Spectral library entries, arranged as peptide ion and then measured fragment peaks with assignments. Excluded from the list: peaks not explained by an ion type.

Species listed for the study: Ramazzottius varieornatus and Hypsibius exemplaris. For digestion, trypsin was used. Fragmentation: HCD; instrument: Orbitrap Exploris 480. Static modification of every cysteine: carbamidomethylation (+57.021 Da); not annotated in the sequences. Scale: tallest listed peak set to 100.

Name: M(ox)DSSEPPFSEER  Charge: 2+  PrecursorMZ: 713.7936
175.119[3] = y(1)
199.071[7] = b(2)-CH4SO
245.059[2] = b(2)-H2O
263.070[35] = b(2)
286.104[3] = b(3)-CH4SO
304.162[4] = y(2)
332.091[2] = b(3)-H2O
350.102[12] = b(3)
382.682[2] = y(6)^2
419.126[5] = b(4)-H2O
431.209[18] = y(7)^2
437.134[3] = b(4)
502.176[2] = b(5)-CH4SO
538.181[2] = a(5)
548.166[6] = b(5)-H2O
566.172[4] = b(5)
667.307[2] = y(5)
764.355[12] = y(6)
843.398[3] = y(7)-H2O
844.376[4] = y(7)-NH3
861.411[100] = y(7)
972.445[3] = y(8)-H2O
990.452[10] = y(8)
1077.484[16] = y(9)
1146.513[2] = y(10)-H2O
1164.521[14] = y(10)
1279.553[4] = y(11)
Confidence in the match: very strong, 99%

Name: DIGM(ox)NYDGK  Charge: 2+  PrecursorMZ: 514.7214
129.102[6] = y(1)-H2O
130.086[3] = y(1)-NH3
136.076[2] = immonium Y
147.113[3] = y(1)
201.124[100] = a(2)
204.134[10] = y(2)
205.065[3] = int. GM(ox)
229.118[7] = b(2)
286.141[3] = b(3)
319.108[4] = int. GM(ox)N
319.161[5] = y(3)
482.228[5] = y(4)
596.271[8] = y(5)
736.327[28] = y(7)-CH4SO
800.324[37] = y(7)
Confidence in the match: very strong, 99%

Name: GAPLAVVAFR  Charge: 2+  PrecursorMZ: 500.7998
120.081[5] = immonium F
129.067[5] = b(2)
175.120[7] = y(1)
183.149[50] = int. PL-CO
211.144[24] = int. PL
226.119[11] = b(3)
282.183[23] = int. APL
322.185[5] = y(2)
393.227[10] = y(3)
436.773[19] = y(8)^2
492.292[21] = y(4)
591.362[34] = y(5)
662.399[100] = y(6)
775.485[41] = y(7)
872.539[9] = y(8)
Confidence in the match: very strong, 99%